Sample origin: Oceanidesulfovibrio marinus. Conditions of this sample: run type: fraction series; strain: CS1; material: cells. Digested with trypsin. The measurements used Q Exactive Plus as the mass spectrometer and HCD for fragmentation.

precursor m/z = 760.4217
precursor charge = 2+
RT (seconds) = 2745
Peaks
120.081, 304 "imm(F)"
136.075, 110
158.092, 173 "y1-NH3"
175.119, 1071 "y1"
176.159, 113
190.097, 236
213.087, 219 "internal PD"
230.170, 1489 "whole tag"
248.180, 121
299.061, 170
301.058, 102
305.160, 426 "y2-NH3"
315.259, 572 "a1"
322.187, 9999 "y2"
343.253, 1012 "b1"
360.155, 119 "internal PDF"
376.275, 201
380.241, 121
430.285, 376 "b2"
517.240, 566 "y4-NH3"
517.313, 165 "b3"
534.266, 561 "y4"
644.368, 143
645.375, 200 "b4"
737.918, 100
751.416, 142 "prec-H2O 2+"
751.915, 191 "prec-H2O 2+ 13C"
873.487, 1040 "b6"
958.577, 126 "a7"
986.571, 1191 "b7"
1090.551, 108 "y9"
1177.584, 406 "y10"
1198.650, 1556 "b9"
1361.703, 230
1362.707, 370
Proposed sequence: [TMT6plex]-LSSQDLIPDFR - firm, 99%
Modified residues: a TMT 6/10/11-plex tag on the N-terminus
Elemental formula: C65[13C]4H111N16[15N]O21
Cleavages seen: 8 of 10
From protein: NYN domain-containing protein (DQK91_09150, A0A6P1ZKG8)
Protein positions: 169-179
Observed mass: 1518.829 Da
Residues the ladder does not order: D5-L6, P8-D9